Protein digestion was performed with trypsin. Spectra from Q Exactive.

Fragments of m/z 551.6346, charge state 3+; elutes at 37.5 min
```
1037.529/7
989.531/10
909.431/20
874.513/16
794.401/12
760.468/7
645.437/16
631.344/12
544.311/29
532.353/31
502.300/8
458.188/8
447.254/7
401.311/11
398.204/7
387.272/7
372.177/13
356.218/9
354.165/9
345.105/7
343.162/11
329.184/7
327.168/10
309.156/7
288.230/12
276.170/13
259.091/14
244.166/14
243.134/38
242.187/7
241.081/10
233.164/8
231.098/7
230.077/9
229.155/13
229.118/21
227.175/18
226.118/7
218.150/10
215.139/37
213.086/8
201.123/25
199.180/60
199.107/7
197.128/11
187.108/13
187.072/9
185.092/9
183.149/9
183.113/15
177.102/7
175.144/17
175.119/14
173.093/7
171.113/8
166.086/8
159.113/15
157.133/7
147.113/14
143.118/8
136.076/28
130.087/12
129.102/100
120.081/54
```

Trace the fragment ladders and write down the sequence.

The precursor is at m/z 551.6346, its charge is 3+, and its neutral mass is 1651.882 Da.

The y series goes from the C-terminus, and its starting value is water plus a proton (19.018):
y1 147.113: +128.095 = K
y2 218.150: +71.037 = A
y4 447.254: +229.104 = a gap consistent with Q + T
y5 544.311: +97.057 = P
y6 631.344: +87.033 = S
y7 794.401: +163.057 = Y
y8 909.431: +115.030 = D
y9 1037.529: +128.098 = K
The last y ion falls 615.36 short of MH+, which corresponds to a stretch of undetermined residues

b ladder as read from the N-terminus, with a proton (1.007) as the base:
b2 227.175: +226.168 = a gap consistent with L/I + L/I
b3 356.218: +129.043 = E

b 356.218 plus y 1037.529 differs from the neutral mass plus two protons by 260.15 = a gap consistent with F + L/I

The steps fix [gap 226.168]E[gap 260.15]KDYSP[gap 229.104]AK, where a mass stands for residues that they leave open.

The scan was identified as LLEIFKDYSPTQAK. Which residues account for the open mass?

The gap of 226.168 is LL, calculated 226.168.
The gap of 260.15 is IF, calculated 260.152.
The gap of 229.104 is TQ, calculated 229.106.
Its calculated mass is 1651.882 Da, and the precursor gives 1651.882.

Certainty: very high
Peak labels: immonium F at 120.081, y1-H2O at 129.102, y1-NH3 at 130.087, immonium Y at 136.076, y1 at 147.113, a2 at 199.180, y2-NH3 at 201.123, y2 at 218.150, b2 at 227.175, int. PTQ-H2O at 309.156, int. PTQ at 327.168, y3-NH3 at 329.184, b3 at 356.218, int. PTQA at 398.204, y4 at 447.254, y5 at 544.311, y6 at 631.344, y7 at 794.401, y8 at 909.431, y9 at 1037.529